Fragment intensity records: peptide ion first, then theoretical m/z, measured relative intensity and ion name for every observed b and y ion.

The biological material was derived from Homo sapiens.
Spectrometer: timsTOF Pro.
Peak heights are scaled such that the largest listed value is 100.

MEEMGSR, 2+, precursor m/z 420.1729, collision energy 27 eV
m/z: 261.090 Int.: 36 [b2]
m/z: 319.172 Int.: 14 [y3]
m/z: 450.213 Int.: 53 [y4]
m/z: 579.255 Int.: 100 [y5]
m/z: 708.298 Int.: 58 [y6]

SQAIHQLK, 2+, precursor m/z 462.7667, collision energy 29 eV
m/z: 525.314 Int.: 100 [y4]
m/z: 537.278 Int.: 66 [b5]
m/z: 638.398 Int.: 63 [y5]
m/z: 665.337 Int.: 67 [b6]
m/z: 709.436 Int.: 57 [y6]
m/z: 778.421 Int.: 62 [b7]

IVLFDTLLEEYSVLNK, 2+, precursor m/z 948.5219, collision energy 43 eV
m/z: 213.160 Int.: 91 [b2]
m/z: 374.240 Int.: 100 [y3]
m/z: 473.308 Int.: 26 [y4]
m/z: 560.340 Int.: 9 [y5]
m/z: 588.339 Int.: 87 [b5]
m/z: 689.387 Int.: 69 [b6]
m/z: 723.404 Int.: 72 [y6]
m/z: 802.471 Int.: 9 [b7]
m/z: 852.446 Int.: 75 [y7]
m/z: 915.555 Int.: 40 [b8]
m/z: 981.489 Int.: 55 [y8]
m/z: 1094.573 Int.: 21 [y9]
m/z: 1207.657 Int.: 54 [y10]
m/z: 1423.731 Int.: 55 [y12]